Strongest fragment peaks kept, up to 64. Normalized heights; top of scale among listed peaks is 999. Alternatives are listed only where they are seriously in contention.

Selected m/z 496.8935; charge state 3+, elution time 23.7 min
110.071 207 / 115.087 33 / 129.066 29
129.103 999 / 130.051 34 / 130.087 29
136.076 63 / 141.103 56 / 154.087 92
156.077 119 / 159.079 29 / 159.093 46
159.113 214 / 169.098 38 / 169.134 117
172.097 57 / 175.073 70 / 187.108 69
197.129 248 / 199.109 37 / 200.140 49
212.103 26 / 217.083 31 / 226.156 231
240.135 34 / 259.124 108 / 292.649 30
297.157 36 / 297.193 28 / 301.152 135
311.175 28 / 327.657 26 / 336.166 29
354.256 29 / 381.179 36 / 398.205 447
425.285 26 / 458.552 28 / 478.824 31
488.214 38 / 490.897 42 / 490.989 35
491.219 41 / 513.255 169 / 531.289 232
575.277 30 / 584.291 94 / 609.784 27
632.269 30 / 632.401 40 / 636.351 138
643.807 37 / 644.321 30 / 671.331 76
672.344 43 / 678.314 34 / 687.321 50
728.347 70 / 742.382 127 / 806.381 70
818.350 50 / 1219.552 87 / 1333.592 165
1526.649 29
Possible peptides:
  DSERWSGSASRNH (confidence 99%)
Mods: none | Matched intensity: 26% | Backbone bonds with an ion: 9 of 12 | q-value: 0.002 | Source protein: Filaggrin (FLG, P20930) | Observed mass: 1487.659 Da
Fragment assignments:
| m/z | ion |
|---|---|
| 110.07 | Imm-H |
| 156.08 | y1 |
| 159.09 | Imm-W |
| 175.07 | a2 |
| 292.65 | y5++ |
| 327.66 | y6-NH3++ |
| 336.17 | y6++ |
| 458.55 | y12+++ |
| 488.21 | b4 |
| 491.22 | prec-NH3+++ |
| 513.26 | y4 |
| 584.29 | y5 |
| 643.81 | y11++ |
| 671.33 | y6 |
| 678.31 | y12-H2O++ |
| 687.32 | y12++ |
| 728.35 | y7 |
| 818.35 | b7 |
| 1219.55 | b11 |
| 1333.59 | b12 |

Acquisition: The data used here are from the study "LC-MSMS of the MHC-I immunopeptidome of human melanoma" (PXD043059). Source organism: Homo sapiens. The sample: extract: MHC class I immunoprecipitated peptides. Keep in mind that nobody digested this sample with a protease before measuring it. Acquisition instrument: orbitrap.